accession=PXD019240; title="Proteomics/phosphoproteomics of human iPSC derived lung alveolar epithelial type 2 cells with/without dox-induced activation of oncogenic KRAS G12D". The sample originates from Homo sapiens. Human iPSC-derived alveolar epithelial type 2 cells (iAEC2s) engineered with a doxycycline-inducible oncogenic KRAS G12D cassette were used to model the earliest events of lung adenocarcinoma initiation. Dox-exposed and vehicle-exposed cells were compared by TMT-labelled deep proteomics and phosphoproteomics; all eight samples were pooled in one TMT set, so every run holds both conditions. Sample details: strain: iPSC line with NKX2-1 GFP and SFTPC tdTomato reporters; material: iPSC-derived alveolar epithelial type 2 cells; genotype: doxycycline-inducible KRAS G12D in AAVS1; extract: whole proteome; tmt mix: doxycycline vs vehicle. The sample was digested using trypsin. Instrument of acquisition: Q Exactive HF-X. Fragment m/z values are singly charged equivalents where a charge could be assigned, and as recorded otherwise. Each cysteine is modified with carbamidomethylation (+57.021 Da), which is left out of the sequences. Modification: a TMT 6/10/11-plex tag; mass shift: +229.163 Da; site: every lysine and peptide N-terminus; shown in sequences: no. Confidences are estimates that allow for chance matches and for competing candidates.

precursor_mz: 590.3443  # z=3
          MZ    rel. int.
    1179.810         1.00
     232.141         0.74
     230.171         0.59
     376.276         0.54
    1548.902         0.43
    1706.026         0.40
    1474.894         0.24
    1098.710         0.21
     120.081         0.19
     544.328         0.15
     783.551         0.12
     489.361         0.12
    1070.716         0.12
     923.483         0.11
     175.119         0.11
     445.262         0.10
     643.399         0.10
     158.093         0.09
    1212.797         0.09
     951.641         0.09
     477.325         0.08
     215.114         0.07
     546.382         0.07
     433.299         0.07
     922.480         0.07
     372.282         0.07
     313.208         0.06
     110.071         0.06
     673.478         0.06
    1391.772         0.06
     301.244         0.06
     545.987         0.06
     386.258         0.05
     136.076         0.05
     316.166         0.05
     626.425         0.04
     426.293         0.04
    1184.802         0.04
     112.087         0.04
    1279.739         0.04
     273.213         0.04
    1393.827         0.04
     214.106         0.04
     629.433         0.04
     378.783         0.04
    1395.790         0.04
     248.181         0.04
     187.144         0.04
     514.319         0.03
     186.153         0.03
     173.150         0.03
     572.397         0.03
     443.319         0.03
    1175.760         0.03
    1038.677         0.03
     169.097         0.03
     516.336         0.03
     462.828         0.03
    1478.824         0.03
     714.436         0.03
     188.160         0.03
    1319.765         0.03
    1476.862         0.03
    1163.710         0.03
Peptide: M[+15.9949]LKPAFIFDGR
Assignment confidence: probable
Calculated monoisotopic mass: 1768.0111 Da | Precursor error: -0.0 ppm | Explained intensity: 32% | Bond coverage: 4 of 10 | Protein match: UDP-glucose 6-dehydrogenase (UGDH, O60701) | Location: 432-442 | Protein's organism: Homo sapiens | Measured neutral mass: 1768.011 Da
Ions assigned: 112.087 -> immonium R-17 | 120.081 -> immonium F | 158.093 -> y1-17 | 175.119 -> y1 | 215.114 -> y2-17 | 230.171 -> intact tag | 232.141 -> y2 | 426.293 -> b2-64 | 783.551 -> b3-64 | 922.480 -> y8 | 951.641 -> b5-64 | 1098.710 -> b6-64 | 1279.739 -> y9